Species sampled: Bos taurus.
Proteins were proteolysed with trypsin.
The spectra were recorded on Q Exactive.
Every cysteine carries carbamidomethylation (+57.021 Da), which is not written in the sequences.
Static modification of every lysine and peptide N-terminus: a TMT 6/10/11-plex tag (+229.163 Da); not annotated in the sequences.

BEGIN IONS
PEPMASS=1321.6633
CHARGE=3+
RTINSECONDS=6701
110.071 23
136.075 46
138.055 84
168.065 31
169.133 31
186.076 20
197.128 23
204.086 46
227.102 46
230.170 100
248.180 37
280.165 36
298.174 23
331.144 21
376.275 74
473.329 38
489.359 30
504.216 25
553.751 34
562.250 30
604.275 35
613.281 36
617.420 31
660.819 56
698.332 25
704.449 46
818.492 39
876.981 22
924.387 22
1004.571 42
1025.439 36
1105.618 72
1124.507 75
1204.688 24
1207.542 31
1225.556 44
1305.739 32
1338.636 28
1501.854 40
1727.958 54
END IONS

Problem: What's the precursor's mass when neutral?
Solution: 3961.968 Da, calculated as (m/z − 1.00728) × 3.

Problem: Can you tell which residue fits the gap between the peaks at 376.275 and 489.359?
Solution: Observed 113.084, residue mass 113.084, matched to leucine or isoleucine (L/I).

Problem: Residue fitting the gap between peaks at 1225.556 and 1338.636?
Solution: A gap of 113.080 fits leucine or isoleucine (L/I), residue mass 113.084.

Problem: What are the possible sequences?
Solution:
1) CGDTSSSTVTLGCLVSSYMPEPVTVTWNSGALK [99%]

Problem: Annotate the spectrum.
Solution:
136.075,Y immonium
169.133,internal-PV-CO
197.128,internal-PV
227.102,internal-PE
230.170,cleaved tag
280.165,internal-PVT-H2O
298.174,internal-PVT
331.144,internal-LGC
376.275,y1
489.359,y2
562.250,b3
617.420,y4
704.449,y5
818.492,y6
924.387,b7
1004.571,y7
1025.439,b8
1105.618,y8
1124.507,b9
1204.688,y9
1207.542,b10-H2O
1225.556,b10
1305.739,y10
1338.636,b11
1501.854,y12
1727.958,y14